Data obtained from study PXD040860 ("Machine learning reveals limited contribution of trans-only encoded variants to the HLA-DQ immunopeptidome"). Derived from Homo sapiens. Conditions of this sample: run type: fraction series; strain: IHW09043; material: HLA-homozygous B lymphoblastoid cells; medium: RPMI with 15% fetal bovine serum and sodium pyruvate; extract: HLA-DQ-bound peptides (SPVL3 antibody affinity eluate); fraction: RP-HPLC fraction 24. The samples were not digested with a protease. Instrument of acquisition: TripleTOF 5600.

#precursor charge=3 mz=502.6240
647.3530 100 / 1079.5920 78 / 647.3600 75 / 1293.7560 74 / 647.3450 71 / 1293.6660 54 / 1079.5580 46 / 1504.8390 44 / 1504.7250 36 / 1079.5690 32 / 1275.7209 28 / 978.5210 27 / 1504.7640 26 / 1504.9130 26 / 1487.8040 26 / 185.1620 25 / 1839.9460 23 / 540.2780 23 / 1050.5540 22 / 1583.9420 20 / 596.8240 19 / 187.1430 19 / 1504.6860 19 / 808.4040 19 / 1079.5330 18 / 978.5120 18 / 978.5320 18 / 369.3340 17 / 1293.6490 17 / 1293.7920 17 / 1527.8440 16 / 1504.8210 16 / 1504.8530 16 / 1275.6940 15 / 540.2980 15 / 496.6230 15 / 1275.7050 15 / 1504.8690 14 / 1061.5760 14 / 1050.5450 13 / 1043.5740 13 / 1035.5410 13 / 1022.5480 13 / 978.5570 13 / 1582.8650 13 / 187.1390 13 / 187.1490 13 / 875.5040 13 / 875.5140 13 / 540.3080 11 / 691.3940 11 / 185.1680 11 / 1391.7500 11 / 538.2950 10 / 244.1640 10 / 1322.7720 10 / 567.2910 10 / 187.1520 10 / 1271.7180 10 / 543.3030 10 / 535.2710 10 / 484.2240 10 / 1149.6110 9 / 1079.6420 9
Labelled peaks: 185.1620 a2, 244.1640 y2, 496.6230 p-H2O+++, 535.2710 y5, 540.2780 y10++, 596.8240 y11++, 647.3530 y12++, 691.3940 y6, 875.5140 y8, 978.5210 y9, 1061.5760 y10-H2O, 1079.5690 y10, 1275.6940 y12-H2O, 1293.6660 y12
Candidate: LVTLTCLARGFSPK (prob. 99%)
Modified residues: none | Monoisotopic mass: 1504.8436 Da | Cleavages seen: 8 of 13 | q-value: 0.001 | Observed mass: 1504.850 Da | Residues whose order the peaks leave open: L1-V2, L7-A8, G10-S12, P13-K14